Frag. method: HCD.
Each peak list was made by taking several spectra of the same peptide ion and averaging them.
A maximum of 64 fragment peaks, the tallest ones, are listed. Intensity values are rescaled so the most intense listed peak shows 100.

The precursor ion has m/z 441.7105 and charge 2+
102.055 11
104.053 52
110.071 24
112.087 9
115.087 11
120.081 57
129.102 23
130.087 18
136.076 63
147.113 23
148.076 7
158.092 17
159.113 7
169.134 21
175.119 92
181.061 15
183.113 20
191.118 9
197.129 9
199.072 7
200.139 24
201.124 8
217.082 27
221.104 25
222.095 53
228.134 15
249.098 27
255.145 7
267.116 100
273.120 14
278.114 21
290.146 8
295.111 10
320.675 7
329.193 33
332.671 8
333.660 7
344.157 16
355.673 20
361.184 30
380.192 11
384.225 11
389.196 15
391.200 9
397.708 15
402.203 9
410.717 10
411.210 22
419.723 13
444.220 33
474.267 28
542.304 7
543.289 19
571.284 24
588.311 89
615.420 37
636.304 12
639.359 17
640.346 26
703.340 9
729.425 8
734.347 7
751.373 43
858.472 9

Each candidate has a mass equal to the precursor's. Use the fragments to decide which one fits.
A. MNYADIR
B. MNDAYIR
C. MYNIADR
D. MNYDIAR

Selected: C, MYNIADR.

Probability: 99%
Fragment ions: 267.116 a2+; 175.119 y1+; 588.311 y5+; 136.076 imm. Y; 104.053 imm. M; 751.373 y6+; 361.184 y3+; 474.267 y4+; 571.284 y5-NH3+; 200.139 internal NI-CO; 278.114 internal YN; 158.092 y1-NH3+; 344.157 y3-NH3+; 228.134 internal NI; 273.120 y2-NH3+; 295.111 b2+; 391.200 internal YNI; 112.087 imm. R-NH3; 290.146 y2+; 734.347 y6-NH3+